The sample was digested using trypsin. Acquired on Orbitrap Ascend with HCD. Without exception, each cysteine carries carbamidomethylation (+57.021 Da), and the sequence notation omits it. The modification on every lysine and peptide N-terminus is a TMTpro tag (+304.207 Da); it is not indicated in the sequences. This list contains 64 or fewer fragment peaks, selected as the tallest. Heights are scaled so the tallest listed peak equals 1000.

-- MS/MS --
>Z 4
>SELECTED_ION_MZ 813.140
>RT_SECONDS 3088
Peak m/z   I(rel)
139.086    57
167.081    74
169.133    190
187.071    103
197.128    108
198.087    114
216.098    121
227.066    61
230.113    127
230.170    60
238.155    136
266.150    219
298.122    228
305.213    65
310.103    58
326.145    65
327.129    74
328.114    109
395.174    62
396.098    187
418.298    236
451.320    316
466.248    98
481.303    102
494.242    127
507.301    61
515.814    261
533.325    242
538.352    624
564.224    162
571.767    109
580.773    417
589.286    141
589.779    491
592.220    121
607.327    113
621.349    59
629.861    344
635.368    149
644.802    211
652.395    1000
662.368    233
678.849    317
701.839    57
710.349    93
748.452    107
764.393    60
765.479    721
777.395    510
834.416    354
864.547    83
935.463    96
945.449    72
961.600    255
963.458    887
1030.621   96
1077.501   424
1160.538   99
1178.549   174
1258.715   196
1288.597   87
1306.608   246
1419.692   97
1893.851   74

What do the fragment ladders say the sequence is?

The neutral mass is 3248.531 Da for the 4+ precursor at m/z 813.140.

y series, read from the C-terminus, beginning at water plus a proton (19.018):
y1 451.320: +432.302 = K(+304.21)
y2 538.352: +87.032 = S
y3 652.395: +114.043 = N
y4 765.479: +113.084 = L/I
y5 864.547: +99.068 = V
y6 961.600: +97.053 = P
Last y -> MH+ (whole peptide): 2287.94 = a stretch that the mass alone does not identify

b fragments, read from the N-terminus, starting with one proton (1.007):
b1 418.298: +417.291 = L/I with the terminal +304.21
b2 533.325: +115.027 = D
b3 662.368: +129.043 = E
b4 777.395: +115.027 = D
b5 834.416: +57.021 = G
b6 963.458: +129.042 = E
b7 1077.501: +114.043 = N
b8 1178.549: +101.048 = T
b9 1306.608: +128.059 = Q
b10 1419.692: +113.084 = L/I
b 1893.851: +474.159 = a stretch that the mass alone does not identify

Between the cleavages of b 1893.851 and y 961.600, by the precursor mass: 395.09 = a stretch that the mass alone does not identify

These steps get as far as LDEDGENTQL[474.159][395.09]PVLNSK, leaving the gaps open. L stands for leucine or isoleucine, which have the same mass.

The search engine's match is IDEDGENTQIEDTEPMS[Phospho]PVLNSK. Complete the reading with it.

Gap 474.159 -> EDTE (474.160)
Gap 395.09 -> PMS[Phospho] (395.092)
Whole peptide: calculated 3248.529 Da, measured 3248.531.

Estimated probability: 99%
Annotated peaks: 652.40 [y3], 963.46 [b6], 765.48 [y4], 538.35 [y2], 777.40 [b4], 1077.50 [b7], 834.42 [b5], 629.86 [y9-H3PO4^2], 678.85 [y9^2], 451.32 [y1], 515.81 [y7-H3PO4^2], 961.60 [y6], 1306.61 [b9], 533.33 [b2], 418.30 [b1], 662.37 [b3], 1258.72 [y9-H3PO4], 169.13 [int(PV-CO)], 396.10 [int(PMS[Phospho])], 1178.55 [b8], 635.37 [y3-NH3], 230.11 [int(TQ)], 216.10 [int(NT)], 592.22 [int(PMS[Phospho]PV)], 198.09 [int(NT-H2O)], 197.13 [int(PV)], 748.45 [y4-NH3], 187.07 [int(GE)], 481.30 [y6^2], 1160.54 [b8-H2O], 1419.69 [b10], 1030.62 [y7-H3PO4], 935.46 [a6], 1288.60 [b9-H2O], 864.55 [y5], 1893.85 [b14], 945.45 [b6-H2O], 305.21 [whole tag]